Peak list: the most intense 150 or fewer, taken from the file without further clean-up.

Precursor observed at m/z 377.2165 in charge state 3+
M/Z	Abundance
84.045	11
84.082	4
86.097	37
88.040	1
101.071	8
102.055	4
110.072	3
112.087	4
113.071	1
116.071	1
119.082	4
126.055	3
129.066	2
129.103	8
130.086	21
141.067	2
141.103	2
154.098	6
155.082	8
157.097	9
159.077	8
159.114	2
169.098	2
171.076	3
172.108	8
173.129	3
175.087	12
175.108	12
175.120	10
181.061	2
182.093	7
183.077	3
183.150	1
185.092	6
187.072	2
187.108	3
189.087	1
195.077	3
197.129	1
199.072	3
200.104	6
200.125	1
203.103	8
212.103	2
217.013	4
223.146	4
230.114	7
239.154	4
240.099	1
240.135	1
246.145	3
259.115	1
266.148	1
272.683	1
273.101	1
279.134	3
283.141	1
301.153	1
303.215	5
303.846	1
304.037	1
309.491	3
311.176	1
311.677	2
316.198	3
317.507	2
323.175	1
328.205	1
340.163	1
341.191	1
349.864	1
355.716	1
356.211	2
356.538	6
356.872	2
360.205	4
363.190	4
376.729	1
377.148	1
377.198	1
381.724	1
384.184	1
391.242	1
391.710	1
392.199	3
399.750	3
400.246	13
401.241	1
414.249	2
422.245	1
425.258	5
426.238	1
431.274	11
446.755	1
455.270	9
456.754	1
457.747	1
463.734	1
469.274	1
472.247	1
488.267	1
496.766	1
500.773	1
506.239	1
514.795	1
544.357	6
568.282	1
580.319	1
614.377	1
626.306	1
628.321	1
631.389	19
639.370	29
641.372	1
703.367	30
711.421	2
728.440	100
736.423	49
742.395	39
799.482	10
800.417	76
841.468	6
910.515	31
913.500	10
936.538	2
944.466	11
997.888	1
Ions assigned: y1 = 175.120; y2 = 303.215; y3 = 431.274; y4 = 544.357; y4++ = 272.683; y5 = 631.389; y5++ = 316.198; y6 = 728.440; y7 = 799.482; y7++ = 400.246; y9++ = 514.795; b2 = 203.103; y3-NH3 = 414.249; y6-NH3 = 711.421; y6-H2O++ = 355.716; y6-NH3++ = 356.211; y7-H2O++ = 391.242; y8-NH3 = 910.515; y8-H2O++ = 455.270; b2-H2O = 185.092; b4-H2O = 384.184; b6-H2O = 568.282; a2 = 175.108; int. TQA-H2O = 283.141; int. TQA = 301.153; int. PSLQ = 426.238; immonium Q-NH3 = 84.045; immonium K-NH3 = 84.082; immonium L/I = 86.097; immonium Q = 101.071; immonium R-NH3 = 112.087
First choice: TTQAPSLQKR (confidence 0.99)
Modifications: none | Formula: C47H84N16O16 | Theoretical neutral mass: 1128.6251 Da | Precursor error: +2.3 ppm | Bonds covered: 9 of 9 | Protein's organism: Homo sapiens | Order taken from the database: none

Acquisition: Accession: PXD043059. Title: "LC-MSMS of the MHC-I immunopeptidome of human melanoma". The sample under study is from Homo sapiens. Sample conditions: extract: MHC class I immunoprecipitated peptides. Undigested sample; no protease applied. The experiment used orbitrap as its mass spectrometer.